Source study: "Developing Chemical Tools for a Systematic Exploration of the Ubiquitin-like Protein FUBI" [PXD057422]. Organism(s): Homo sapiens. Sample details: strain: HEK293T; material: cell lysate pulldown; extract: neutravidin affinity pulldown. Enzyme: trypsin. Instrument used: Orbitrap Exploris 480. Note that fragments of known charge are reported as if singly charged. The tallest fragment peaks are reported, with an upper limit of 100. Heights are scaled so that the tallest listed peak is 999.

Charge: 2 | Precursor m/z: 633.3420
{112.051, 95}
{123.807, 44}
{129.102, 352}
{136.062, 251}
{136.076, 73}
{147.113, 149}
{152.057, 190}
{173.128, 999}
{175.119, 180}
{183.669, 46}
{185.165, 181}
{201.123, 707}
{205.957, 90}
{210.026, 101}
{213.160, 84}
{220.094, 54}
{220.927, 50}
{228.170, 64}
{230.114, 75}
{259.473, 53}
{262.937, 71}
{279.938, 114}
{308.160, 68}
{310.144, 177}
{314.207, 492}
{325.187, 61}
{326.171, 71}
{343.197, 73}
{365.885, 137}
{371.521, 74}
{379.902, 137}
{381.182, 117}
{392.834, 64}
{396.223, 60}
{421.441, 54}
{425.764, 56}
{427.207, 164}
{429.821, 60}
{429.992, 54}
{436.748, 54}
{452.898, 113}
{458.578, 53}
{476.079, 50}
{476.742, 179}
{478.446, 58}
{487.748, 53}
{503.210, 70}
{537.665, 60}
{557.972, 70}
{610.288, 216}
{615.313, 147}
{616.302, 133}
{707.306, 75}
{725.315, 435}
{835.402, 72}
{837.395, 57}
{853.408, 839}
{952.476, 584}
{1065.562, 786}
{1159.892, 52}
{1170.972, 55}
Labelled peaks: 147.113 -> y1 +K | 310.144 -> y2 +M[+31.9898] | 381.182 -> y3 +A | 610.288 -> y5 +TQ | 725.315 -> y6 +D | 853.408 -> y7 +K | 427.207 -> y7^2+ | 952.476 -> y8 +V | 476.742 -> y8^2+ | 1065.562 -> y9 +L | 201.123 -> b2 +SI | 314.207 -> b3 +L | 129.102 -> y1-H2O | 707.306 -> y6-H2O | 835.402 -> y7-H2O | 173.128 -> a2 | 185.165 -> int LV-CO | 213.160 -> int LV | 228.170 -> int VK | 230.114 -> int TQ | 343.197 -> int VKD
Matches:
1) SILVKDTQAM[+31.9898]K, good
Modified residues: dioxidation on M10 | Monoisotopic mass: 1264.6697 Da | Precursor error: -0.2 ppm | Share of listed intensity explained: 67% | Cleavages seen: 8 of 10 | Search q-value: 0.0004 | Protein: Pyruvate carboxylase, mitochondrial (PC, P11498) | Protein's organism: Homo sapiens | Neutral mass: 1264.669 Da